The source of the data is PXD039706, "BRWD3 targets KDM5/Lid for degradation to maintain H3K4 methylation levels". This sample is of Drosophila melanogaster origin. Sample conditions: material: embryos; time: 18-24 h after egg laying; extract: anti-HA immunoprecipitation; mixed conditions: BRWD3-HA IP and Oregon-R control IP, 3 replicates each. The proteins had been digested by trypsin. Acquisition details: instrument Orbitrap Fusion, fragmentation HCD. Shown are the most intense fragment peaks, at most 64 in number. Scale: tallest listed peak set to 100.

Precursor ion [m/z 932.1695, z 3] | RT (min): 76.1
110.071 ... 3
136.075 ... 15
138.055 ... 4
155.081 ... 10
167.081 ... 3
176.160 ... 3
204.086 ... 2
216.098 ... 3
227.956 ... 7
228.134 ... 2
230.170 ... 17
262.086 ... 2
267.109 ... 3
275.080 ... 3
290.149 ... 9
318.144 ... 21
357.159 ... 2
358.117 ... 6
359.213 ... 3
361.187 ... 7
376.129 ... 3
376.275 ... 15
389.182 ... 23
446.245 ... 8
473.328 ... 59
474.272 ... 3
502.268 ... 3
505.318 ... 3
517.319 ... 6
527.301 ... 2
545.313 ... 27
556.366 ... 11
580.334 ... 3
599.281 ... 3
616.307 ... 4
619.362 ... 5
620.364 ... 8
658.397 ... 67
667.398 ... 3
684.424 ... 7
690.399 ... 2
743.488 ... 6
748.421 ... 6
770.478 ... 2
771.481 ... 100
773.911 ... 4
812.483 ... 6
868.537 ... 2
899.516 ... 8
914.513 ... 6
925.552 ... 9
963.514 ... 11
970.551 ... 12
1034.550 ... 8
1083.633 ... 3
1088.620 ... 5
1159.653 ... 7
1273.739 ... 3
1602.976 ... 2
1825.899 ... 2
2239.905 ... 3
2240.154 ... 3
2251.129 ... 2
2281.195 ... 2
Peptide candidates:
* (tmt)-ESVLIPGYALNC(cam)TIASQQM(ox)PK(tmt) - 99%
Mods: a TMT 6/10/11-plex tag on the N-terminus, carbamidomethylation on C12, oxidation on M19 and a TMT 6/10/11-plex tag on K21; Formula: C117[13C]8H206N28[15N]2O37S2; Mass error: +2.0 ppm; Explained intensity: 84%; Backbone bonds with an ion: 15 of 20; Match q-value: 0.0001; Protein: T-complex protein 1 subunit alpha (CCT1, P12613); Observed mass: 2793.487 Da
Annotated peaks: 136.08 [immonium Y] | 155.08 [internal PG] | 216.10 [internal SQ] | 228.13 [internal LN] | 230.17 [intact tag] | 262.09 [internal C(cam)T] | 275.08 [internal NC(cam)] | 318.14 [internal PGY] | 358.12 [internal NC(cam)T-H2O] | 359.21 [b1] | 376.13 [internal NC(cam)T] | 376.28 [y1] | 389.18 [internal PGYA] | 446.25 [b2] | 473.33 [y2] | 502.27 [internal PGYAL] | 517.32 [a3] | 527.30 [b3-H2O] | 545.31 [b3] | 556.37 [y3-CH4SO] | 616.31 [internal PGYALN] | 620.36 [y3] | 658.40 [b4] | 684.42 [y4-CH4SO] | 743.49 [a5] | 748.42 [y4] | 771.48 [b5] | 812.48 [y5-CH4SO] | 868.54 [b6] | 899.52 [y6-CH4SO] | 925.55 [b7] | 963.51 [y6] | 970.55 [y7-CH4SO] | 1034.55 [y7] | 1083.63 [y8-CH4SO] | 1088.62 [b8] | 1159.65 [b9]